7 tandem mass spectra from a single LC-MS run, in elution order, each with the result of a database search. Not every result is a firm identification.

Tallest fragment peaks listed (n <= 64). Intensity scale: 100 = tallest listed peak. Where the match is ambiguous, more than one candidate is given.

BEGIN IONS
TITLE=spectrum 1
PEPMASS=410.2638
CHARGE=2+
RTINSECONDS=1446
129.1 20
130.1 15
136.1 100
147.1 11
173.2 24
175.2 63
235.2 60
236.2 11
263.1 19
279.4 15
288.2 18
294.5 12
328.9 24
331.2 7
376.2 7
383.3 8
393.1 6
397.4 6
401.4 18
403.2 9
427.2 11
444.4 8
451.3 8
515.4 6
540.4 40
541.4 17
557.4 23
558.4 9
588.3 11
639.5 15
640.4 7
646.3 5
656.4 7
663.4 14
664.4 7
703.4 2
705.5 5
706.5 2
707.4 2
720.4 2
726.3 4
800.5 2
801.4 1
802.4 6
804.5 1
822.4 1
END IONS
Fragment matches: nothing assigned
Sequence: unassigned

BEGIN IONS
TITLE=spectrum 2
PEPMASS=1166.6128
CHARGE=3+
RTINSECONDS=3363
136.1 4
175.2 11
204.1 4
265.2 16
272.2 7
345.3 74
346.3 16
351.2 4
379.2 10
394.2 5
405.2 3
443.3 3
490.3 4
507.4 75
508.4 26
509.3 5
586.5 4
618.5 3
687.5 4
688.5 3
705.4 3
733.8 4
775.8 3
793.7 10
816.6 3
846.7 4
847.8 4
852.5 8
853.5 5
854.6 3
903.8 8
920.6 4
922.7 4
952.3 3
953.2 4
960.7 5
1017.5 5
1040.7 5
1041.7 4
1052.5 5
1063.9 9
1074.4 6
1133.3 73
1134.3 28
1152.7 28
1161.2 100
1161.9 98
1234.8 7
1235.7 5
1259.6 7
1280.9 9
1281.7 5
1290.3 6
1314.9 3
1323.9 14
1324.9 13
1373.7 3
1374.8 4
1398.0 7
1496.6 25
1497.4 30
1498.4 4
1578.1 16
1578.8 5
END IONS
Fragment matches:
mz,ion
507.4,b4
345.3,y3
508.4,b4 13C
1496.6,y27^2
1323.9,y24^2
175.2,y1
903.8,b16^2 or y16^2
852.5,b7
1259.6,y12
1578.8,b14
960.7,y17^2
853.5,b7 13C
920.6,y9
490.3,b4-NH3
922.7,b8-NH3
586.5,b5-H2O
136.1,immonium Y
1373.7,y13
618.5,y6
443.3,y4-NH3
705.4,b6
1314.9,y24-H2O^2
Sequence: LHNK[+14.0157]PTFSQTIALLNIYRNPQNSSQSADGLR
Probability: 90%
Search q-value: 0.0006

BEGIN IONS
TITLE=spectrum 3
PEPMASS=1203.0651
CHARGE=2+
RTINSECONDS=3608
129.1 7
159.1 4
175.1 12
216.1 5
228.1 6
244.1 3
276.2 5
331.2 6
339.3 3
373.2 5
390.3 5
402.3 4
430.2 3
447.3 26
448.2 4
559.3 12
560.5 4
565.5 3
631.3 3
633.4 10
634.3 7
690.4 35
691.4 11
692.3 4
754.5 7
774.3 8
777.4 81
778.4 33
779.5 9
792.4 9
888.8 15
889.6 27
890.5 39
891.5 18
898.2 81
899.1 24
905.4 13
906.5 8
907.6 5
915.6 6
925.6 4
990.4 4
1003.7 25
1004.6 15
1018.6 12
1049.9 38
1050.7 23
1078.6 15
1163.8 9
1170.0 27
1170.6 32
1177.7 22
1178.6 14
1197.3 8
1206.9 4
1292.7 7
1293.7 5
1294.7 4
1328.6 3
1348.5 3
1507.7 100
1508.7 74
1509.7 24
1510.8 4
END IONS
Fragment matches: nothing assigned
Sequence: no peptide assigned

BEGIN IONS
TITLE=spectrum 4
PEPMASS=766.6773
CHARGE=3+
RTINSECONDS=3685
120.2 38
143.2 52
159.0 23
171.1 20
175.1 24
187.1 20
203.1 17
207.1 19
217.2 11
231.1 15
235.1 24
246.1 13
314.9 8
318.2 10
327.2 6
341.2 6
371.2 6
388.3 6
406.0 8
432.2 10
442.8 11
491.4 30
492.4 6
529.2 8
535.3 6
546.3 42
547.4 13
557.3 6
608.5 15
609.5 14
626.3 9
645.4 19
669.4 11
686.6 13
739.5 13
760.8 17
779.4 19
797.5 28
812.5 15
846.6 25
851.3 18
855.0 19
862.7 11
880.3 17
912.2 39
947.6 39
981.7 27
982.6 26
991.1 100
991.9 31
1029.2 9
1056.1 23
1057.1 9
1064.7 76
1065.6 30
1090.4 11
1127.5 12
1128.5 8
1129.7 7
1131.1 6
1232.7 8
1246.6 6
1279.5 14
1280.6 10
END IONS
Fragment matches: nothing assigned
Sequence: not identified

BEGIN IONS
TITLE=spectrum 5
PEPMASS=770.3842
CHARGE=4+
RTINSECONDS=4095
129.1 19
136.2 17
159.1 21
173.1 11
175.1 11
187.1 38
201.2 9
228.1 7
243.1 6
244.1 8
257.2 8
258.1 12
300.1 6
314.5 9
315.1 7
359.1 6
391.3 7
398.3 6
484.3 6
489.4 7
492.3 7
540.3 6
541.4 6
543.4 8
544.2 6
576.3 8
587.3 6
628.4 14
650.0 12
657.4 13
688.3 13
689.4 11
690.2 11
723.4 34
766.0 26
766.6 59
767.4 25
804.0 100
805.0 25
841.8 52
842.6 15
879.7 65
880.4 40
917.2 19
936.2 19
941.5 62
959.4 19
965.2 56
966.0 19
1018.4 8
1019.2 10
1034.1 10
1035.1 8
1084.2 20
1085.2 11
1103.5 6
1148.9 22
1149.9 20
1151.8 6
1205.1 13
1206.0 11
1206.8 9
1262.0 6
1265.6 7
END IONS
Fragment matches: nothing assigned
Sequence: no confident match

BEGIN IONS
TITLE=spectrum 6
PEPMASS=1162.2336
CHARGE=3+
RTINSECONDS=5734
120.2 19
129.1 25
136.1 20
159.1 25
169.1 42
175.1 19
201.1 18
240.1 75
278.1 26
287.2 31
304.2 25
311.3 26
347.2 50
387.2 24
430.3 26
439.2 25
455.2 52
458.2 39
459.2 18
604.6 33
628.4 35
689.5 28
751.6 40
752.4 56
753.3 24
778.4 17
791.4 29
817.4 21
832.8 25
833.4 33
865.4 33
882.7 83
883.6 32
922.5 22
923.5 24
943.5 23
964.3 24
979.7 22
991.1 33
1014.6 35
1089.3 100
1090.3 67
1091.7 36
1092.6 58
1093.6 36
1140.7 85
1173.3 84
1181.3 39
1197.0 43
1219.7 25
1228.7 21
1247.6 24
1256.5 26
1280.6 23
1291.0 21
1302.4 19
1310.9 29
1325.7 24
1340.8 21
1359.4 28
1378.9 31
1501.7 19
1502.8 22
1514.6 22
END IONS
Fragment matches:
mz,ion
751.6,y14^2
458.2,b5
1091.7,y20^2
1014.6,y9
430.3,a5
129.1,y1-H2O
387.2,b4
943.5,b18^2 or y26^3
1502.8,y14 13C
1514.6,y28^2
1228.7,y11-H2O
1501.7,y14
120.2,immonium F
201.1,b2-H2O or y2-NH3
Sequence: AFPAAPCCVDVNDRLQALVPSAECPITEENLAK
Probability: 70%

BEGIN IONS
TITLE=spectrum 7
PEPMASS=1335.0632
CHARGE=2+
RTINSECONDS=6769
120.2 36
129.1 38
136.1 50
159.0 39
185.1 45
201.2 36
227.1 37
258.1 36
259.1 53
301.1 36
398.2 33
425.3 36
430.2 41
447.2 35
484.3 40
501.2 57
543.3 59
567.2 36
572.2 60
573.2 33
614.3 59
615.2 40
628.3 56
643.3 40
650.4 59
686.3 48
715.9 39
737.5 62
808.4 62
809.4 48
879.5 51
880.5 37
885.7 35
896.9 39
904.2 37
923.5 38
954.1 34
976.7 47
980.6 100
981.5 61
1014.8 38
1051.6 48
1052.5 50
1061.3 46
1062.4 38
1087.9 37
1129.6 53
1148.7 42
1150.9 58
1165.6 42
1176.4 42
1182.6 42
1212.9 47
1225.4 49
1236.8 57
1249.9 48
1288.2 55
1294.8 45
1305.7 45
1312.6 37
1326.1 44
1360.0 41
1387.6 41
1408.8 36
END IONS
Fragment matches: nothing assigned
Sequence: unidentified

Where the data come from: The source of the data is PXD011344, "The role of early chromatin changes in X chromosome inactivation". Species: Mus musculus. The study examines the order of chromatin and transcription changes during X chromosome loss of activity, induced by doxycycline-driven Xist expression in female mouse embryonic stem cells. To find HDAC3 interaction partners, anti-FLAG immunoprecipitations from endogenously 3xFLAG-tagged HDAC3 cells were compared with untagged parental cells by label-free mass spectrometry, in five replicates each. Experimental condition: strain: TX1072 female embryonic stem cell line or derived clone; material: embryonic stem cell nuclear extract; extract: anti-FLAG immunoprecipitation, on-bead digest. Proteolysis: trypsin. Spectra were recorded on Orbitrap Fusion using HCD fragmentation. Low-resolution MS/MS; allow 0.5 m/z on fragment masses.